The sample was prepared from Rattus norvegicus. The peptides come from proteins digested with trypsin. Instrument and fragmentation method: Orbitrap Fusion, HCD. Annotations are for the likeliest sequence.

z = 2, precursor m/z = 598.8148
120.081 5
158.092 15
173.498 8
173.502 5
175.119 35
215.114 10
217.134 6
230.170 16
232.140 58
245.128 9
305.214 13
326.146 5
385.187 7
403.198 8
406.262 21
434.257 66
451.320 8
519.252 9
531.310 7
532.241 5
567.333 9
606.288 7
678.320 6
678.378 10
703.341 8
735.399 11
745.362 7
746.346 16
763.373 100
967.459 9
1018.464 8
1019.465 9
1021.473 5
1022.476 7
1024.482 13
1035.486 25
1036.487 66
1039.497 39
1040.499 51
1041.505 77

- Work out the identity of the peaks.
  120.081: F immonium; 158.092: y1-NH3; 175.119: y1; 215.114: y2-NH3; 217.134: PF-CO internal; 232.140: y2; 245.128: PF internal; 305.214: whole tag; 403.198: PFGT internal; 406.262: a1; 434.257: b1; 519.252: y5; 531.310: b2; 532.241: PFGTE internal; 678.378: b3; 735.399: b4; 745.362: y7-H2O; 746.346: y7-NH3; 763.373: y7

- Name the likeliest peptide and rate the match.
  - [+304.2071]-EPFGTEGR [0.99]

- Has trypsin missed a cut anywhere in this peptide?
  Missed sites: 0.